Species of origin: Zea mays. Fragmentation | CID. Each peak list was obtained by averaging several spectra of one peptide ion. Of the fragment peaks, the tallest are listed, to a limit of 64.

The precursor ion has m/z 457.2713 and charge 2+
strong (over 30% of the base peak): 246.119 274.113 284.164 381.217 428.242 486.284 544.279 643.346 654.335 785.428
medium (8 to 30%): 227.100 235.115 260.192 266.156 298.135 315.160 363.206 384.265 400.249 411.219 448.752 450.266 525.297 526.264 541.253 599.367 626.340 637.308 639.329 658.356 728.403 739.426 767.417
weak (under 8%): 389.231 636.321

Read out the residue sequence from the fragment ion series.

Precursor (2+) at m/z 457.2713: neutral mass 912.528 Da.

y ladder from the C-terminus, baseline water + proton = 19.018:
y2 260.192: +241.174 = possibly K + L/I
y3 389.231: +129.039 = E
y4 486.284: +97.053 = P
y5 599.367: +113.083 = L/I
y6 728.403: +129.036 = E
y7 785.428: +57.025 = G
Going from the last y ion to the whole peptide (MH+): 128.11 = K

b series, N-terminal end first, starting from the mass of a proton (1.007):
b ion 315.160: +314.153 = possibly Q + W
b ion 428.242: +113.082 = L/I
b ion 525.297: +97.055 = P
b ion 654.335: +129.038 = E
b ion 767.417: +113.082 = L/I
MH+ minus water minus the last b ion: 128.11 = K

Assigned peptide KGEIPELK, theoretical mass 912.528 Da. The mass differences alone cannot distinguish L from I.

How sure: very high
Explained peaks: y(2) = 260.192, y(3) = 389.231, y(4) = 486.284, y(5) = 599.367, y(6) = 728.403, y(7) = 785.428, b(3) = 315.160, b(4) = 428.242, b(5) = 525.297, b(6) = 654.335, b(7) = 767.417, b(3)-NH3 = 298.135, b(4)-NH3 = 411.219, b(6)-H2O = 636.321, b(6)-NH3 = 637.308, a(4) = 400.249, a(6) = 626.340, a(7) = 739.426, parent-NH3++ = 448.752, PE internal = 227.100